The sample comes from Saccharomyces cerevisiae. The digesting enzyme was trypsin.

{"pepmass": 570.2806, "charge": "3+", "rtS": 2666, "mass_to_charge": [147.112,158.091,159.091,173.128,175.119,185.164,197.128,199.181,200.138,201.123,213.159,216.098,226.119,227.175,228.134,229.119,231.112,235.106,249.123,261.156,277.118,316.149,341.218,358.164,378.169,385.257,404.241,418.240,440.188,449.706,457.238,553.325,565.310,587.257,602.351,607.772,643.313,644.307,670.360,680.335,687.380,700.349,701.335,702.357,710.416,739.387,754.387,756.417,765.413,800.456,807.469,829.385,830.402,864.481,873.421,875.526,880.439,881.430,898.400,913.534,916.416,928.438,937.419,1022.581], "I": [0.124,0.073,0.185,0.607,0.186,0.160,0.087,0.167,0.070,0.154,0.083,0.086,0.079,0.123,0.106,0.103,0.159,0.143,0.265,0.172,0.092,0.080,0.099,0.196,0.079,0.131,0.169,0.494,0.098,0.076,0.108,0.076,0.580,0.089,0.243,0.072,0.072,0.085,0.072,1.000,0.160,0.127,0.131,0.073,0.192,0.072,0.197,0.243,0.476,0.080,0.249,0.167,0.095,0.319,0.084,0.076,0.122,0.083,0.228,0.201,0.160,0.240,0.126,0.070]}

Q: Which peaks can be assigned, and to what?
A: {"y(6)+": 680.335, "y(5)+": 565.310, "y(4)+": 418.240, "b(8)-H2O+": 898.400, "y(1)+": 175.119, "b(7)+": 829.385, "b(8)+": 916.416, "b(4)+": 440.188, "b(5)+": 587.257, "b(2)+": 216.098, "internal SID": 316.149, "b(8)-H2O++": 449.706, "y(1)-NH3+": 158.091}

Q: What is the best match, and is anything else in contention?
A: SQHSFLESIDFGSVR 0.99

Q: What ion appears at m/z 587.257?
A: m/z 587.257 is identified as b(5)+, representing the first 5 residues (SQHSF), charge 1+.

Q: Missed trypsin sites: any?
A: It has none.

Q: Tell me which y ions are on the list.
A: y1, y4, y5 and y6.

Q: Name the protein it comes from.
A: Cullin-3 (CUL3, P53202), residues 342 to 356.